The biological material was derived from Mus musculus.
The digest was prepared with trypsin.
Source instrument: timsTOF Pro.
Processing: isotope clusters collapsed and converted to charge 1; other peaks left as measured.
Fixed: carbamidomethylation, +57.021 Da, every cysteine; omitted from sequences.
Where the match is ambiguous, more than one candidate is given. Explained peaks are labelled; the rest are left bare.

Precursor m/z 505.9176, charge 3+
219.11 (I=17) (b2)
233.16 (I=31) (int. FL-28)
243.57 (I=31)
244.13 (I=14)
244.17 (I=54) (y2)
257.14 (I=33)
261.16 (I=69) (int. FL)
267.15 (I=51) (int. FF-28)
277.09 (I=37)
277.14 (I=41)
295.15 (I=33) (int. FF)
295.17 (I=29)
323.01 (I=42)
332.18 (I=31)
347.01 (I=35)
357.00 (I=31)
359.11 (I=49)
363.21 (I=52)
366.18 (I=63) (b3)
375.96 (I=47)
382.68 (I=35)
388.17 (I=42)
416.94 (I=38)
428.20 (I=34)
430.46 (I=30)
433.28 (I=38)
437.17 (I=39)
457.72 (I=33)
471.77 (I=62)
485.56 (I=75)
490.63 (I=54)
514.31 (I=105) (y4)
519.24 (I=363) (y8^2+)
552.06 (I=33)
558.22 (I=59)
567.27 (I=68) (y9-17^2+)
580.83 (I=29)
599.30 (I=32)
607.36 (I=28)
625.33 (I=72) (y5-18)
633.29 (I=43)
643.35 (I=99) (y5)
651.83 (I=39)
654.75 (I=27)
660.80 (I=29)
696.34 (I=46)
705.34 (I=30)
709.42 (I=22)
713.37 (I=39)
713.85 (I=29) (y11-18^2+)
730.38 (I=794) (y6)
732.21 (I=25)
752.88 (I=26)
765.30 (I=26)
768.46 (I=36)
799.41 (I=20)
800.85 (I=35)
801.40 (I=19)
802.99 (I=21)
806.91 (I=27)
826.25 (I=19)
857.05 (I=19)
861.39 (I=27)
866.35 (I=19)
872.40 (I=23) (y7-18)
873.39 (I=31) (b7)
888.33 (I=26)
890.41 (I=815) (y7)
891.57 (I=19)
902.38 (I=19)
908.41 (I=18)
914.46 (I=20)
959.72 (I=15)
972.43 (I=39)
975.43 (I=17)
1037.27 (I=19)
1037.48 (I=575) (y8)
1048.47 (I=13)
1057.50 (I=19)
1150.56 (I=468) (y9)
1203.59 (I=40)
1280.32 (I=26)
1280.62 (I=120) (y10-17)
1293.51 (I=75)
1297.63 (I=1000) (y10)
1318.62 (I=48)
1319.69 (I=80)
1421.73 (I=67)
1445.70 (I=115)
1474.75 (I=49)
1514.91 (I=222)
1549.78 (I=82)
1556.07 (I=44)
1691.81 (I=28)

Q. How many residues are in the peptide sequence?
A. Length: 12 residues.

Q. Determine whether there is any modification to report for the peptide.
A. No, none.

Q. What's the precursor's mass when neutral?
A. 1514.731 Da, i.e. (m/z − 1.00728) × 3.

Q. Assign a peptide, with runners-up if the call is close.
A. AFFLFCSENRPK
Match confidence: confident

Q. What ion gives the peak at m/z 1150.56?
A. m/z 1150.56 is labelled y9, which refers to the last 9 residues (LFCSENRPK), charge 1+.

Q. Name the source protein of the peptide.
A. High mobility group protein B2 (Hmgb2, P30681), residues 101 to 112.

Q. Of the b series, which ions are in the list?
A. b2, b3 and b7.